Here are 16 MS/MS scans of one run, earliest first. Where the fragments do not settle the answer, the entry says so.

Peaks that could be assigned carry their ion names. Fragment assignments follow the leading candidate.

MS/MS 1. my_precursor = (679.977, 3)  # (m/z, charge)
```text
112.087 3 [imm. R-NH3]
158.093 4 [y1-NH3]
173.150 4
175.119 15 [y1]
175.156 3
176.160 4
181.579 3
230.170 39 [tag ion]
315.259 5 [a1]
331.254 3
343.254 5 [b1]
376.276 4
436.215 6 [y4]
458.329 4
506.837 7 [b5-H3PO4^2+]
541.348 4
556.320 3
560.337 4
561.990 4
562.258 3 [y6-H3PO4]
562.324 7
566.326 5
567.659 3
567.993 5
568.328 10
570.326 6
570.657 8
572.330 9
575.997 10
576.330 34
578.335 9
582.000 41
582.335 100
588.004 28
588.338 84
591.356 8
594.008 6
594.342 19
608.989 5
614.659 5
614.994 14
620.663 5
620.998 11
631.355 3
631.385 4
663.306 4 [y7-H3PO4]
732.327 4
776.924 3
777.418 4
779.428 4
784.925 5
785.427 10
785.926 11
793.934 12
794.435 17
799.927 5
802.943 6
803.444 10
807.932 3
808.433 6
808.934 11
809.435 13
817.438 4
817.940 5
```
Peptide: (tmt)-ISRK(tmt)S(ph)S(ph)TGS(ph)SSSR [very weak] or (tmt)-IS(ph)RK(tmt)SS(ph)TGS(ph)SSSR [very weak] or (tmt)-IS(ph)RK(tmt)SS(ph)T(ph)GSSSSR [very weak] or (tmt)-ISRK(tmt)S(ph)S(ph)T(ph)GSSSSR [very weak]

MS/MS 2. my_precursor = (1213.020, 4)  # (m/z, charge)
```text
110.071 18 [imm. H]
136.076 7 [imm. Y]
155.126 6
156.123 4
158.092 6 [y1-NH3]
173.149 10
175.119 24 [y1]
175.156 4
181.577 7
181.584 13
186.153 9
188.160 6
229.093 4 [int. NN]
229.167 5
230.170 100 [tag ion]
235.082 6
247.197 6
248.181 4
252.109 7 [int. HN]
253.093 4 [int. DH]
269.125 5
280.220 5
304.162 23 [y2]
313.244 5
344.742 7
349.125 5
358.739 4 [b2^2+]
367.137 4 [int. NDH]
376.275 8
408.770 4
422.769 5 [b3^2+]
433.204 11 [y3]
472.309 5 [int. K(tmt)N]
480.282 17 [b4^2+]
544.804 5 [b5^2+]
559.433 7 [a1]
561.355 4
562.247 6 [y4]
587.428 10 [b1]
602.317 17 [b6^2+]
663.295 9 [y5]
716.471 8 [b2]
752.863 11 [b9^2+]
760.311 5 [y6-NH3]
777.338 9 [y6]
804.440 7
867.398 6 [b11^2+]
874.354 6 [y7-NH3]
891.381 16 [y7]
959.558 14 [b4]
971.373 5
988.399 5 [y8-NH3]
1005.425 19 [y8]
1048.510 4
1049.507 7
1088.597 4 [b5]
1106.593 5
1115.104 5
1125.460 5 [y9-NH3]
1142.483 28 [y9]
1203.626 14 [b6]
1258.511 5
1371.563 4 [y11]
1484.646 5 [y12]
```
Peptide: (tmt)-K(tmt)EQDEDEGDNDEEDK(tmt)NS(ph)NNNYNLNDHNNNTEEER isolated at M+1 [moderate] or (tmt)-K(tmt)EQDEDEGDNDEEDK(tmt)NSNNNY(ph)NLNDHNNNTEEER isolated at M+1 [very weak]

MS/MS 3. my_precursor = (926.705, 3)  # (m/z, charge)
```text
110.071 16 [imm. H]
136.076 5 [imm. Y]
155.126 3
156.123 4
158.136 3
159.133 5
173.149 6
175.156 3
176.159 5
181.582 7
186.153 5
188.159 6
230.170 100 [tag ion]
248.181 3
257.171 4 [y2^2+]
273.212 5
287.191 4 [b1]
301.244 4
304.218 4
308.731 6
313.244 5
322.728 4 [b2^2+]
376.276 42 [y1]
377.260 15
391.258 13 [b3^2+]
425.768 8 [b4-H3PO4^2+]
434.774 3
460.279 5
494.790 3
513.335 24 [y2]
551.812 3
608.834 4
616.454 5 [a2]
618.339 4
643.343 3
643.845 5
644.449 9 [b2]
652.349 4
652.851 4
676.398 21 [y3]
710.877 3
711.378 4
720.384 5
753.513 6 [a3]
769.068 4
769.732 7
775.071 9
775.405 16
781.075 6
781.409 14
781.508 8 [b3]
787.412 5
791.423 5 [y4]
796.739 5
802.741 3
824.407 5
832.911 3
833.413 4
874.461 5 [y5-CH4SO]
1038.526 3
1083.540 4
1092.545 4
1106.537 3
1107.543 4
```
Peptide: (tmt)-GK(tmt)HS(ph)S(ph)S(ph)NNS(ph)YM(ox)DYHK(tmt) [very weak] or (tmt)-GK(tmt)HS(ph)S(ph)S(ph)NNSY(ph)M(ox)DYHK(tmt) [very weak] or (tmt)-GK(tmt)HS(ph)S(ph)SNNS(ph)Y(ph)M(ox)DYHK(tmt) [very weak] or (tmt)-GK(tmt)HS(ph)SS(ph)NNS(ph)Y(ph)M(ox)DYHK(tmt) [very weak]
Protein match: Heat shock protein 86 family protein (PF3D7_0708500, Q8IC04) | Location: 203-217

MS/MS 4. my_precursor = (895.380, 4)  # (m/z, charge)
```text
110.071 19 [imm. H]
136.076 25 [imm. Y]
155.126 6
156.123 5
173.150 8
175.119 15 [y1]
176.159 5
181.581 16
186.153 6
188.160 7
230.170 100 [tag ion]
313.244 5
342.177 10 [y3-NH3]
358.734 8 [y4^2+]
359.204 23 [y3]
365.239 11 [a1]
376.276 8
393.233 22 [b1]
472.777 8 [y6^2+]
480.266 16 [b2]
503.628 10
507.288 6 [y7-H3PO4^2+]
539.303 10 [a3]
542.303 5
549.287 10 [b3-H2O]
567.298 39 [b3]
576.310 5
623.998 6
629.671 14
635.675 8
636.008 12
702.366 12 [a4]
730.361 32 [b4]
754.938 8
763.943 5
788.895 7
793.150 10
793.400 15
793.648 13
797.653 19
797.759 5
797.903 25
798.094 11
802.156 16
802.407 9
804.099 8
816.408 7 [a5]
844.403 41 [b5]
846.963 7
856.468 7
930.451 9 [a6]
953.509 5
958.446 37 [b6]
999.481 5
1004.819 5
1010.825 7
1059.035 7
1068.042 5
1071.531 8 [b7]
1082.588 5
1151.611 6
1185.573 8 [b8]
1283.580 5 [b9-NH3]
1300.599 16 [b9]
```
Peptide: (tmt)-YSSYNNLNDGHS(ph)DK(tmt)S(ph)S(ph)S(ph)NNK(tmt)PSR [strong]
Bond coverage: 13 of 22 | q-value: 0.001 | Protein match: J domain-containing protein (PF3D7_1142100, Q8IHU4) | Location: 51-73 | Order not shown by the fragments: G10-S17, P21-S22

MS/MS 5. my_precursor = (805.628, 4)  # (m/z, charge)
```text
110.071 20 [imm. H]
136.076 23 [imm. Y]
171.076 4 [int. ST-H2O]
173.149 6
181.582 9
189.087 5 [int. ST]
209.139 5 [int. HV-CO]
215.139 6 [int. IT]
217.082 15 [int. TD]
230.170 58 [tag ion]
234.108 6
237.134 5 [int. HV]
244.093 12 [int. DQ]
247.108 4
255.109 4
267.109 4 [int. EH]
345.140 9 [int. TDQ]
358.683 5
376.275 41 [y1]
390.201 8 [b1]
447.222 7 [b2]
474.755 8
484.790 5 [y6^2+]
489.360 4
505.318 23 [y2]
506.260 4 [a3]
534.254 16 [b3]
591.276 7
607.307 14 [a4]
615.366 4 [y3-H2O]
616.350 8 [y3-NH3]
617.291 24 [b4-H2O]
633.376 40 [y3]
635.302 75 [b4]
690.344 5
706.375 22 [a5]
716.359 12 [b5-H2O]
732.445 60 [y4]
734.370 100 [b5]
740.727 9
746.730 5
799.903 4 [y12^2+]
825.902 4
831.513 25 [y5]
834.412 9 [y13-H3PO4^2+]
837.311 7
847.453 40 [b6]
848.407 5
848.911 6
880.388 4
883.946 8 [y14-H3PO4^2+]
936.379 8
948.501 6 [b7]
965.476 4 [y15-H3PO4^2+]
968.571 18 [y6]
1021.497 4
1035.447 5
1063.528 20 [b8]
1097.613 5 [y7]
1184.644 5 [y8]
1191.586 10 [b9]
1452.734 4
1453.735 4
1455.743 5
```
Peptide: (tmt)-C(cam)GSTVITDQYVS(ph)GQDNSEHVVQEK(tmt) isolated at M+1 [moderate] or (tmt)-C(cam)GSTVITDQ(deam)YVS(ph)GQDNSEHVVQEK(tmt) [very weak]
Protein match: DNA/RNA-binding protein ALBA1 (ALBA1, Q8IAX8) | Location: 72-95

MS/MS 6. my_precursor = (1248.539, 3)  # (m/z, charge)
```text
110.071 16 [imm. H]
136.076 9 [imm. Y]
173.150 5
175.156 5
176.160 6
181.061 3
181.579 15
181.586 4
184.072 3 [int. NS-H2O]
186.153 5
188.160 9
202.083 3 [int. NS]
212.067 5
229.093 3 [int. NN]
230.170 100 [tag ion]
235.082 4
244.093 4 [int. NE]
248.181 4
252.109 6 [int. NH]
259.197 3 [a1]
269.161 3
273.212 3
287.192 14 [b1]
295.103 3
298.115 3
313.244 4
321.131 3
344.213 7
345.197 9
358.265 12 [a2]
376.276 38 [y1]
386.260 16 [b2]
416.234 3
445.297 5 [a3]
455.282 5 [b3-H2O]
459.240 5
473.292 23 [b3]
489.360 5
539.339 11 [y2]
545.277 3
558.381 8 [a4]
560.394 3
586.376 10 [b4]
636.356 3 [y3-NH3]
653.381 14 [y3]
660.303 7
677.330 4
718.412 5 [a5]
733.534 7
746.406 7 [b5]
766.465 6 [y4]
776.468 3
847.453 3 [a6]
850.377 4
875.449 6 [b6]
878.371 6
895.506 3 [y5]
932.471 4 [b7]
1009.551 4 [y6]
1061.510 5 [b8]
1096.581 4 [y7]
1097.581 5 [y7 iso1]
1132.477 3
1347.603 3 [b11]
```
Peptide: (tmt)-GVSIC(cam)EGEGNDM(ox)DDNNSLY(ph)NHSNEINYK(tmt) isolated at M+1 [weak] or (tmt)-GVSIC(cam)EGEGNDM(ox)DDNNS(ph)LYNHSNEINYK(tmt) isolated at M+1 [weak]
Protein match: protein S-acyltransferase (PF3D7_0714300, Q8IBV4) | Location: 325-352

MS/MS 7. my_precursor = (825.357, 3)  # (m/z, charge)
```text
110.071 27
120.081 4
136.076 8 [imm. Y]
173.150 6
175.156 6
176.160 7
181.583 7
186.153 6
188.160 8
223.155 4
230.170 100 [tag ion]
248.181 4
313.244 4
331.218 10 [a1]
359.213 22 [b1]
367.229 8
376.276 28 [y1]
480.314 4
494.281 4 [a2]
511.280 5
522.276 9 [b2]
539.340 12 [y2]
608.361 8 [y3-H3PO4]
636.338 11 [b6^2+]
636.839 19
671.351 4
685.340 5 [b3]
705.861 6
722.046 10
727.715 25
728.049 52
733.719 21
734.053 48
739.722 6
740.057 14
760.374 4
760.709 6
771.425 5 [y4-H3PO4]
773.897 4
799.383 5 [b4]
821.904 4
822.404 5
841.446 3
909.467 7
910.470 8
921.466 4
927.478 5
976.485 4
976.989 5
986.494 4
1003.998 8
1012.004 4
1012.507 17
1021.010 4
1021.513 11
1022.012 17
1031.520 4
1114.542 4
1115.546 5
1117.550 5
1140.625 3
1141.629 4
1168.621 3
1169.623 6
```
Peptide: (tmt)-EYYNK(tmt)DS(ph)S(ph)YS(ph)YK(tmt) [strong]
Bond coverage: 7 of 11 | Protein match: Uncharacterized protein (PF3D7_0923400, Q8I2S2) | Location: 115-126 | Order not shown by the fragments: K5-D6, S7-S10

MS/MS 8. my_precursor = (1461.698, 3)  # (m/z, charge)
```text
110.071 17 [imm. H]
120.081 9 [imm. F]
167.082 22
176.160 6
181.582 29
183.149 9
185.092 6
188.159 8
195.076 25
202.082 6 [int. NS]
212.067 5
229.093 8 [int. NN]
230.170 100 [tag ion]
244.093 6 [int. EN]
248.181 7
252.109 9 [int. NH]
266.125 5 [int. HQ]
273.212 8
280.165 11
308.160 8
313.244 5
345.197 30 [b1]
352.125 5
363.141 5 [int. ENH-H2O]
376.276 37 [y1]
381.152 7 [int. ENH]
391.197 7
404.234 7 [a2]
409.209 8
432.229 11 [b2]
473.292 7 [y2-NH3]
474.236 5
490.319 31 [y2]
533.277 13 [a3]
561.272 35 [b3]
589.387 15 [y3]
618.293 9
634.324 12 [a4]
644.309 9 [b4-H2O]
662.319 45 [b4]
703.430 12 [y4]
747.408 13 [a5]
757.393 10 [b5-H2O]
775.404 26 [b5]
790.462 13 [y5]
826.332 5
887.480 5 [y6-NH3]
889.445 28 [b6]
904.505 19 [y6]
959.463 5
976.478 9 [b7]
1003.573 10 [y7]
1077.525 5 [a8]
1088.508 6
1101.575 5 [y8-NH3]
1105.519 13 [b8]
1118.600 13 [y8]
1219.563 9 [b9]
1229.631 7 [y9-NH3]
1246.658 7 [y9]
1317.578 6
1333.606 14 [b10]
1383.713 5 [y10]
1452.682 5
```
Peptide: (tmt)-DSETLNSENNFVQGNSLPS(ph)PITTENHQDVNSNVNK(tmt) isolated at M+2 [weak] or (tmt)-DSETLNSENNFVQGNS(ph)LPSPITTENHQDVNSNVNK(tmt) isolated at M+2 [very weak] or (tmt)-DSETLNSENNFVQGNSLPSPIT(ph)TENHQDVNSNVNK(tmt) isolated at M+2 [very weak] or (tmt)-DSETLNSENNFVQGNSLPSPITT(ph)ENHQDVNSNVNK(tmt) isolated at M+2 [very weak]
Protein match: Uncharacterized protein (PF3D7_1451200, Q8IKW4) | Location: 202-236

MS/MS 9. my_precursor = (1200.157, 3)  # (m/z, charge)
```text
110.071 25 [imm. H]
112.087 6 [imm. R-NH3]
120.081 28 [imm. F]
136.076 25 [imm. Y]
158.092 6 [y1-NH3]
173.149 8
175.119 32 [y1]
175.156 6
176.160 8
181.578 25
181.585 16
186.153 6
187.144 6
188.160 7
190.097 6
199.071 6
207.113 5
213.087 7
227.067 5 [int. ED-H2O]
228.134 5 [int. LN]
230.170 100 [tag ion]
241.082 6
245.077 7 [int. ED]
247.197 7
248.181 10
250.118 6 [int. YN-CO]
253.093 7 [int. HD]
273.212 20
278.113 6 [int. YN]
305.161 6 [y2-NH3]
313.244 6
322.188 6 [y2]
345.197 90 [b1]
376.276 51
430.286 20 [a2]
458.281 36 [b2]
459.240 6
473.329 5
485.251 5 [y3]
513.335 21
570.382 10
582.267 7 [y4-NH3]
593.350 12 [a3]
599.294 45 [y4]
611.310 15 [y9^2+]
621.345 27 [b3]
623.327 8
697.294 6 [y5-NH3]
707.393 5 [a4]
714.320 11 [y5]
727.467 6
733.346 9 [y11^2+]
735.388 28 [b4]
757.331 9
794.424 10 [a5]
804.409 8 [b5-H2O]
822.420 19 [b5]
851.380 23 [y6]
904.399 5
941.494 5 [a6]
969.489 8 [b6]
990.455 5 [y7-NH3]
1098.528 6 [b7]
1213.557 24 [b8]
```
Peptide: (tmt)-DLYNSFEDLNES(ph)S(ph)N(deam)DEDTLRHDNYFR [very weak] or (tmt)-DLYNSFEDLN(deam)ES(ph)S(ph)NDEDTLRHDNYFR [very weak] or (tmt)-DLYNSFEDLNES(ph)S(ph)NDEDTLRHDNYFR isolated at M+1 [very weak]
Protein match: AP2 domain transcription factor, putative (PF3D7_0613800, C6KSY0) | Location: 2822-2847

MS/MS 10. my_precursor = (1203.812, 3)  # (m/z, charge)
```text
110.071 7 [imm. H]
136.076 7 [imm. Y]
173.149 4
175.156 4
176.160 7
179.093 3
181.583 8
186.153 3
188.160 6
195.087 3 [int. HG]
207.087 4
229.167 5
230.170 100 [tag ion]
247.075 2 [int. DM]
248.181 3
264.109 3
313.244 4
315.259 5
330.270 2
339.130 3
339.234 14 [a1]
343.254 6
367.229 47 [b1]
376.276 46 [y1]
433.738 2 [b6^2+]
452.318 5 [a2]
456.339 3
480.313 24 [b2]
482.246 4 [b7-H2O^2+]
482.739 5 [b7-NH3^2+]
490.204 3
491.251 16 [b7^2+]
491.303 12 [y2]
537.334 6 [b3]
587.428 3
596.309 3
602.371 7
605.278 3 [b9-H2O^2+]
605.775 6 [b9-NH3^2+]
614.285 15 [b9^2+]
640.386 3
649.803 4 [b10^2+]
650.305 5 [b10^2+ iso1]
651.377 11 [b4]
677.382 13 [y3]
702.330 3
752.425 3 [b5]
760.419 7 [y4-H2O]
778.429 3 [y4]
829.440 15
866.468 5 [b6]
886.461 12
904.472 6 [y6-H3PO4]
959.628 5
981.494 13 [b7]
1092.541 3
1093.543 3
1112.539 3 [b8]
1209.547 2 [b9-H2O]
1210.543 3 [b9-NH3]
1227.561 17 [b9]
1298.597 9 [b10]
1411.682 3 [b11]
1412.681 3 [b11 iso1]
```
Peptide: (tmt)-HIGNTNDMDAIY(ph)NGPS(ph)DVS(ph)HGS(ph)TWDK(tmt) [moderate] or (tmt)-HIGNTNDMDAIY(ph)NGPS(ph)DVS(ph)HGST(ph)WDK(tmt) [very weak]
Protein match: Adenylyl cyclase beta (PF3D7_0802600, C0H4R1) | Location: 1255-1280

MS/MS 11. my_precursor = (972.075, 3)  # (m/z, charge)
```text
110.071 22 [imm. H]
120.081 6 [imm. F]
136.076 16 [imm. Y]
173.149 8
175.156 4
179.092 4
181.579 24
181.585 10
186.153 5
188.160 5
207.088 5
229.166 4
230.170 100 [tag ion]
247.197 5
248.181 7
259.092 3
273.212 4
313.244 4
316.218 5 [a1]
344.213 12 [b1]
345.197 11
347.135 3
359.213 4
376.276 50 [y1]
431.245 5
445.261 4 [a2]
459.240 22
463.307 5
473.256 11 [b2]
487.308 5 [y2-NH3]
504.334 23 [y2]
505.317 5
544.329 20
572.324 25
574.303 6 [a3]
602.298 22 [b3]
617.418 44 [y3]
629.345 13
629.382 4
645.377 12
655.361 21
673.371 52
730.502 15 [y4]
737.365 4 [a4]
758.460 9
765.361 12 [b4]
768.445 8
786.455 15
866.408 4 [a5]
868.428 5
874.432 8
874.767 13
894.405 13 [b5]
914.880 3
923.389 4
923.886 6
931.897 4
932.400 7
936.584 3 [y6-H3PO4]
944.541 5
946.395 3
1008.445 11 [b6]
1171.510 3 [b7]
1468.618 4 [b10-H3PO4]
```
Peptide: (tmt)-NEEYENYS(ph)NNS(ph)FS(ph)HILQK(tmt) [strong]
Bond coverage: 11 of 17 | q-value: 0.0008 | Protein match: Spindle assembly abnormal protein 4, putative (PF3D7_1458500, Q8IKP6) | Location: 311-328 | Order not shown by the fragments: S8-H14

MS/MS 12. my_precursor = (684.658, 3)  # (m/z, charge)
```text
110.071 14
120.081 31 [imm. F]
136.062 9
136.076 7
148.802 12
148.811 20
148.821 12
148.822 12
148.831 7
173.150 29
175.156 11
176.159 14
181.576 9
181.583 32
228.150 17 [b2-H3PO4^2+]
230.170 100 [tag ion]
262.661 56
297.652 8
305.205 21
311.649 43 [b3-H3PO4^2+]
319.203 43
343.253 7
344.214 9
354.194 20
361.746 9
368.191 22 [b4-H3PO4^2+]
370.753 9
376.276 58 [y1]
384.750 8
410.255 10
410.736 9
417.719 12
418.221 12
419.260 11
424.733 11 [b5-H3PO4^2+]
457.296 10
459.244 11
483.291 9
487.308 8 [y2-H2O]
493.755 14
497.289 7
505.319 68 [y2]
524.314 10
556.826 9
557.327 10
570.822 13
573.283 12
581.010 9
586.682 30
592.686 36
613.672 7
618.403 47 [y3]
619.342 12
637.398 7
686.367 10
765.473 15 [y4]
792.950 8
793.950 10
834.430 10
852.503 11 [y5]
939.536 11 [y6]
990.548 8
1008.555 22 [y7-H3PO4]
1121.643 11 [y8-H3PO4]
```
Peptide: (tmt)-S(ph)RS(ph)ILS(ph)SSFLEK(tmt) [strong] or (tmt)-S(ph)RS(ph)ILSS(ph)SFLEK(tmt) [very weak]
Bond coverage: 6 of 11 | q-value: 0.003 | Protein match: Uncharacterized protein (PF3D7_1241200, Q8I517) | Location: 1359-1370 | Order not shown by the fragments: S1-S6

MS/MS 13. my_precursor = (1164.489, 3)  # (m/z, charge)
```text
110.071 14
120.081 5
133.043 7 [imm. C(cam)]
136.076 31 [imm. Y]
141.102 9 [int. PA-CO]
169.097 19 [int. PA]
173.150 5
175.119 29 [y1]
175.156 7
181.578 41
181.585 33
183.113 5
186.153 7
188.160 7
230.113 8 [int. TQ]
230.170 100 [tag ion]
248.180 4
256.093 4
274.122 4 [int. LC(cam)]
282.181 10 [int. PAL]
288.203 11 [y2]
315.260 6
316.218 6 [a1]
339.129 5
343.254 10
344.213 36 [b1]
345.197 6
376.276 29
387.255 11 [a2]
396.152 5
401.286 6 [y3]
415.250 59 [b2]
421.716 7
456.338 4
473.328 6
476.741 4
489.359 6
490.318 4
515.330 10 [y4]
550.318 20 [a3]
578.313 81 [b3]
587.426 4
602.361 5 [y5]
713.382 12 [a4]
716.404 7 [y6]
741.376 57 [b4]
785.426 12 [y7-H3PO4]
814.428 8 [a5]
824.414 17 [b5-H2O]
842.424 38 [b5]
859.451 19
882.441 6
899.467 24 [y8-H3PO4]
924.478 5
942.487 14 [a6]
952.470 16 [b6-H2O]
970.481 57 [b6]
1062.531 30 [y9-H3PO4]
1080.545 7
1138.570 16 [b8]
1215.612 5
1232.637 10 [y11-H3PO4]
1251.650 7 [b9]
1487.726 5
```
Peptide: (tmt)-NAYYTQPALC(cam)TDT(ph)GS(ph)EGIYNS(ph)NSNIIR [weak] or (tmt)-NAYYTQPALC(cam)T(ph)DTGS(ph)EGIYNS(ph)NSNIIR [very weak] or (tmt)-NAYYTQPALC(cam)T(ph)DT(ph)GSEGIYNS(ph)NSNIIR [very weak]
Protein match: Uncharacterized protein (PF3D7_1251100, Q8I4S3) | Location: 21-47

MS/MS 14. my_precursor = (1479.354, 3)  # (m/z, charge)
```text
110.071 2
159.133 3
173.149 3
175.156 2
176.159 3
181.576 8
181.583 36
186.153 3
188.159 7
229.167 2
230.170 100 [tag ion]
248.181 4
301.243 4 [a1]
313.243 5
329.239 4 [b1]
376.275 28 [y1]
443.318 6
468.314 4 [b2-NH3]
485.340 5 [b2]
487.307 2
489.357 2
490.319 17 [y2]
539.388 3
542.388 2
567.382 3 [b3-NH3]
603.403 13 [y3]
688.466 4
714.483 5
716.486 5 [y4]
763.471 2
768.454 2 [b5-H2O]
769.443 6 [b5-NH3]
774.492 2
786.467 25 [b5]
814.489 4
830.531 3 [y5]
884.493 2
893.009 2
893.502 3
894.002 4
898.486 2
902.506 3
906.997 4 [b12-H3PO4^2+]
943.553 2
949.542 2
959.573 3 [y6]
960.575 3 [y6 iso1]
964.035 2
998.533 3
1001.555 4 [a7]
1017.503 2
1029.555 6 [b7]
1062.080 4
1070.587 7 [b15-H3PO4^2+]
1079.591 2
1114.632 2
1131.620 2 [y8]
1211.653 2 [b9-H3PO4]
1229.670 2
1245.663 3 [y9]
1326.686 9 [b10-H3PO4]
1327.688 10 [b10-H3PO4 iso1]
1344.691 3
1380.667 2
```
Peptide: (tmt)-VRVSDNELS(ph)DK(tmt)ELVDFLS(ph)EDS(ph)DNGDENLLNK(tmt) [moderate]

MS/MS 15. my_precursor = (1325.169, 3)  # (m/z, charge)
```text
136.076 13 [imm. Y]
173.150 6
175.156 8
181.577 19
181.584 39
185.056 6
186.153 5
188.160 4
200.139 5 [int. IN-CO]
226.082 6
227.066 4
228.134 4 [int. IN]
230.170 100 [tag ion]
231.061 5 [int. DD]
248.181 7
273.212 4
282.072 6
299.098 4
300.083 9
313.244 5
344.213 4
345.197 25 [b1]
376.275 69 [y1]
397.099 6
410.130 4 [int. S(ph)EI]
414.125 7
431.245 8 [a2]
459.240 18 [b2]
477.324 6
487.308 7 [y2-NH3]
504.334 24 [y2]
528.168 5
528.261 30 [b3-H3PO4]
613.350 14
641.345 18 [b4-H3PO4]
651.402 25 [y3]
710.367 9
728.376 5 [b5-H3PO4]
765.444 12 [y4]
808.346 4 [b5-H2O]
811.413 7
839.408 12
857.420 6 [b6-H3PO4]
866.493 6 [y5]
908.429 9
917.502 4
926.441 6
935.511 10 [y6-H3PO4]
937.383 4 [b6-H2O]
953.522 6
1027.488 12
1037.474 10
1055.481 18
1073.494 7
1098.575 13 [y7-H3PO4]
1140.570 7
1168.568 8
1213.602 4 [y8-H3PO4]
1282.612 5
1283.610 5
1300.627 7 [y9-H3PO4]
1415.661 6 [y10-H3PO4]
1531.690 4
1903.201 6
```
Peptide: (tmt)-DNS(ph)LSES(ph)EINENS(ph)DDNIDDSDYS(ph)TNFQK(tmt) [moderate] or (tmt)-DNS(ph)LSESEINENS(ph)DDNIDDS(ph)DYS(ph)TNFQK(tmt) [very weak] or (tmt)-DNS(ph)LSES(ph)EINENS(ph)DDNIDDS(ph)DYSTNFQK(tmt) [very weak]
Protein match: Uncharacterized protein (PF3D7_1320700, Q8IEA7) | Location: 449-476

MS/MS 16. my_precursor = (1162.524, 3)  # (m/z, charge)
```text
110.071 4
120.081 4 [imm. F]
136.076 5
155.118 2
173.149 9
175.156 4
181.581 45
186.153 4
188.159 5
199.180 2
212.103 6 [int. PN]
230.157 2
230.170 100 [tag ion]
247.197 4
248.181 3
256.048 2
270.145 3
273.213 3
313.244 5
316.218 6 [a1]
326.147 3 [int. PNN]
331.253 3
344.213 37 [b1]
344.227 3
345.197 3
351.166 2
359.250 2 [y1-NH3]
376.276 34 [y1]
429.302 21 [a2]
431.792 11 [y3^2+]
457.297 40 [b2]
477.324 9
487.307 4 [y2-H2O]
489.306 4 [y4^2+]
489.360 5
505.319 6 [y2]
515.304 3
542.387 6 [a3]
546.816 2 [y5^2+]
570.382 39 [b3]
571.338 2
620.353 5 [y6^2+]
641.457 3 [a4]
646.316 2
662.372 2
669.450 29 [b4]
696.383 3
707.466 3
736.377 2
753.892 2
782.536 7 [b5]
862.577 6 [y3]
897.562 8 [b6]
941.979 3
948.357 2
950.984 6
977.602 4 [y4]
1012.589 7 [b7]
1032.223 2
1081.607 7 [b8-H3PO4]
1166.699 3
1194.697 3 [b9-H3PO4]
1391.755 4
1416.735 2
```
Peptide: (tmt)-NIIVIDDS(ph)LPNNS(ph)NS(ph)T(ph)FDDK(tmt)EK(tmt) [very strong]
Bond coverage: 13 of 21 | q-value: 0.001 | Protein match: Asparagine-rich antigen (PF3D7_0817300, Q8IB09) | Location: 152-173 | Order not shown by the fragments: S8-T16

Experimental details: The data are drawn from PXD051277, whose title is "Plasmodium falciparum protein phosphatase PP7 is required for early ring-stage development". The sample under study is from Plasmodium falciparum 3D7. Sample details: strain: 3D7 DiCre PP7-HA:loxP; material: schizonts (saponin-lysed parasite pellet); medium: RPMI 1640 with Albumax II in human erythrocytes; extract: SMOAC phosphopeptide enrichment, basic reversed-phase fractionation; tmt channels: vehicle (DMSO) vs rapamycin-induced PP7 disruption, 5 each; fraction: fraction 4. Enzyme used for proteolysis: trypsin. Fragmentation: HCD; instrument: Orbitrap Eclipse.